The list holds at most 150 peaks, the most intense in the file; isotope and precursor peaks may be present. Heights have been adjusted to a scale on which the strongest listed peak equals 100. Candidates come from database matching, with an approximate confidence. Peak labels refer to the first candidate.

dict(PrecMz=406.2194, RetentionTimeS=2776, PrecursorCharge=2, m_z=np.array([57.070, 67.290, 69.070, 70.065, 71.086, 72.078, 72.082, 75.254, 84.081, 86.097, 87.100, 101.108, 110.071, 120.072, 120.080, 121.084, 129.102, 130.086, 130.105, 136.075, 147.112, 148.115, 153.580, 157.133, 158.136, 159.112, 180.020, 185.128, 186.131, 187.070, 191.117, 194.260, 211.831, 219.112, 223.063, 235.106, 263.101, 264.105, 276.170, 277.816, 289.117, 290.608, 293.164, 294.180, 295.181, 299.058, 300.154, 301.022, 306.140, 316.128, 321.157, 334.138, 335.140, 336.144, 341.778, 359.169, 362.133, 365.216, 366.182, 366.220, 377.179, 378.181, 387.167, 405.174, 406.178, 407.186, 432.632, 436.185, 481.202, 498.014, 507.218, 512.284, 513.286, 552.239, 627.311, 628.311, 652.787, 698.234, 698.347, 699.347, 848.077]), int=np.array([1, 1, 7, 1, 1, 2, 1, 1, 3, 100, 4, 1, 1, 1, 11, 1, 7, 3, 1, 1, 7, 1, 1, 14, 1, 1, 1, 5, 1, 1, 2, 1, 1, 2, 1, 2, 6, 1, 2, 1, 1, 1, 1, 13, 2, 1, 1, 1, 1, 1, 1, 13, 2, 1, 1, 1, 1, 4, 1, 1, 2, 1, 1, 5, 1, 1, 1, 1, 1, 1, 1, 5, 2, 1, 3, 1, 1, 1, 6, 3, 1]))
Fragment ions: L/I immonium (86.097), a2 (157.133), int ADF (334.138), y2 (294.180), F immonium (120.080), y1 (147.112), y1-H2O (129.102), int DF (263.101), y6 (698.347), int ADFA (405.174), b2 (185.128), y4 (512.284), y3 (365.216), L/I immonium isotope (87.100), y5 (627.311), y1-NH3 (130.086), K-NH3 immonium (84.081), y6 isotope (699.347), int FA (219.112), int DF-CO (235.106), y2-H2O (276.170), int ADF isotope (335.140), y2 isotope (295.181), y4 isotope (513.286), int FA-CO (191.117), int ADFA isotope (406.178), y5 isotope (628.311), y3 isotope (366.220), int FAF (366.182), b3 (300.154), a2 isotope (158.136), K immonium (101.108), F immonium isotope (121.084), int DF isotope (264.105), y1 isotope (148.115), int DFAF (481.202), int AD (187.070), b2 isotope (186.131), y1-H2O isotope (130.105), int ADF 2nd isotope (336.144)
Putative peptide: IADFAFK
Estimated confidence: 99%
Molecular formula: C40H58N8O10; Share of listed intensity explained: 90%; Cleavages seen: 6 of 6; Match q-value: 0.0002; From protein: Isocitrate dehydrogenase [NAD] catalytic subunit 5, mitochondrial (IDH, A0A0K2GFJ5); Position in protein: 151-157

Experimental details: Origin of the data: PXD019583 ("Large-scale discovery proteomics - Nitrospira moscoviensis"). The sample comes from Nitrospira moscoviensis. Experimental condition: run type: fraction series; strain: M-1; genome: NZ_CP011801.1; material: cells; medium: NOB mineral salts medium with nitrite; setting: membrane bioreactor, steady state; extract: soluble protein fraction, high pH reversed-phase fractionated; fraction: high pH fraction 5. Protease: trypsin. Instrument for these spectra: Q Exactive.